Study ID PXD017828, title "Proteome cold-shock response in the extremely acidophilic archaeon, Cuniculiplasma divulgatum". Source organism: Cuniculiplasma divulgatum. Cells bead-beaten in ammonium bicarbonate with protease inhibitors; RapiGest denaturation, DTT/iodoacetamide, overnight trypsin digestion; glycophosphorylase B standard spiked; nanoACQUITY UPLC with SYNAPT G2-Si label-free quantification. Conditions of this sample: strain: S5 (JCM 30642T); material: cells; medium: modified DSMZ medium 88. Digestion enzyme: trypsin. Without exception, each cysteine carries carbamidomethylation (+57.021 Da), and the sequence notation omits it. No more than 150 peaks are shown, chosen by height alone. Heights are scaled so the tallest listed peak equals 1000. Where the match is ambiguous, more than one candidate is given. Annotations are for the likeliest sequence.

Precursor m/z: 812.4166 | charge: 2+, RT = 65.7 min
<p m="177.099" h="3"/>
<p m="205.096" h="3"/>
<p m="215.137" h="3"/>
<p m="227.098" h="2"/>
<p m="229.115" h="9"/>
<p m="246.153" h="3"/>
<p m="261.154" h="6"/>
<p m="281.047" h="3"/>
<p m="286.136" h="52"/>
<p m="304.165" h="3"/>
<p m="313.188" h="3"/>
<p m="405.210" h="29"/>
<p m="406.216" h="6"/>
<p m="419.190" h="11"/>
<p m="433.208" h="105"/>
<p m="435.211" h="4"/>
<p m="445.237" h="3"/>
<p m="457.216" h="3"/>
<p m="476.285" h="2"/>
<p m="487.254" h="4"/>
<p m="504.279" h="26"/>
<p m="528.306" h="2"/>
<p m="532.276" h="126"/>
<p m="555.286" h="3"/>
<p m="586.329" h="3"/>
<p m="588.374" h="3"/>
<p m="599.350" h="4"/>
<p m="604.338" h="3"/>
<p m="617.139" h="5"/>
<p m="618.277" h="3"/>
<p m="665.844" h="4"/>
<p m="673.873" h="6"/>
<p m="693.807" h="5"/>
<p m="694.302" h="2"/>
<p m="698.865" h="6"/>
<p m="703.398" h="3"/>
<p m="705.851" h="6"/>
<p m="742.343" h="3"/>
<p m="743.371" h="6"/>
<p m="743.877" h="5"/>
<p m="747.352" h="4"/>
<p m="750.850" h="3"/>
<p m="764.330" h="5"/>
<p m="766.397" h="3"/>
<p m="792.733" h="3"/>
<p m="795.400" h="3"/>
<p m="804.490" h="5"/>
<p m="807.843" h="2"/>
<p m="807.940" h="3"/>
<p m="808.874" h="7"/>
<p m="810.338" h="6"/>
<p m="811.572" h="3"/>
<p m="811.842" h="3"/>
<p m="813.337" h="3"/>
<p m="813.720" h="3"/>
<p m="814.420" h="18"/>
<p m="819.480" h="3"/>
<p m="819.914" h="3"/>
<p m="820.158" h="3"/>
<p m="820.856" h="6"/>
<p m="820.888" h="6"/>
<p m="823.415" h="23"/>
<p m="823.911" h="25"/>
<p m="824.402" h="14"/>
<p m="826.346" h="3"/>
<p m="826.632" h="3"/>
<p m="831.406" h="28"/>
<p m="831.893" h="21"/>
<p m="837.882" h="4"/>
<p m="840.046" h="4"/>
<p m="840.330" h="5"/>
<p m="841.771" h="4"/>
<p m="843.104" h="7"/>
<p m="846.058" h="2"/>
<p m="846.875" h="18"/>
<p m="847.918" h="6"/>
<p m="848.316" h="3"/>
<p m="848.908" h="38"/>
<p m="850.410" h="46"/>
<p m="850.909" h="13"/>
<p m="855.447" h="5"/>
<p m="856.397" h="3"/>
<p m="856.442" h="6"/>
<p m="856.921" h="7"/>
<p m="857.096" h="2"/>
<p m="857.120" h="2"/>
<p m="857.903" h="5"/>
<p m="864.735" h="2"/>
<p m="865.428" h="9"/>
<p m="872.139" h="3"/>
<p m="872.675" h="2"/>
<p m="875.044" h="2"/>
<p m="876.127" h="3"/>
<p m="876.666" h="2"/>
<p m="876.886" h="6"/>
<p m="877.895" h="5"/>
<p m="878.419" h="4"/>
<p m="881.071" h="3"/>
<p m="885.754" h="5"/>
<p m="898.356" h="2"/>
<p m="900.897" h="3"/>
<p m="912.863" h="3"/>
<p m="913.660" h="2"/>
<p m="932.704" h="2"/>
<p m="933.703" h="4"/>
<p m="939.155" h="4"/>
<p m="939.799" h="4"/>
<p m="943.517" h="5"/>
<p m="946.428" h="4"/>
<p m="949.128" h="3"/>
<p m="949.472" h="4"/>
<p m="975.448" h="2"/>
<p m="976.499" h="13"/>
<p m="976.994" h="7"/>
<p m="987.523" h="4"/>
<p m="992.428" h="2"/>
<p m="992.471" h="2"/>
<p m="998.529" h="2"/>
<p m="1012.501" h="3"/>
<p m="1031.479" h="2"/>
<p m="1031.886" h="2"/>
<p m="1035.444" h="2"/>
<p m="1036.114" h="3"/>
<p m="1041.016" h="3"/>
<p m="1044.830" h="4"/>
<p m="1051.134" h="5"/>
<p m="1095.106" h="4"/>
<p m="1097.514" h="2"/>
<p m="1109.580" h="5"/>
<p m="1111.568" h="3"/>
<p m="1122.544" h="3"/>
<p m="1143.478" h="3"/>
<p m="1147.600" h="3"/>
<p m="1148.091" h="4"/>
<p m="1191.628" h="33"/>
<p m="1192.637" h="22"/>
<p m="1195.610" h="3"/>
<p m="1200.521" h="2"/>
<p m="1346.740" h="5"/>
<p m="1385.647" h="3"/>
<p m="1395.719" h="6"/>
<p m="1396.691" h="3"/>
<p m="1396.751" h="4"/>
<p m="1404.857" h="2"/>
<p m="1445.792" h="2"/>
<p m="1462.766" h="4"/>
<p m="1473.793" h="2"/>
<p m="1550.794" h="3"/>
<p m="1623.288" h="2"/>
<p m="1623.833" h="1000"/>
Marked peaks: 588.37: y6; 703.40: y7; 1191.63: y11; 1395.72: y13; 229.12: b2; 286.14: b3; 433.21: b4; 532.28: b5; 405.21: a4; 504.28: a5; 1623.83: precursor; 406.22: a4 isotope; 1192.64: y11 isotope
Peptide call: DLGFVPEYDITAGVK, probability 0.60 / other, probability 0.40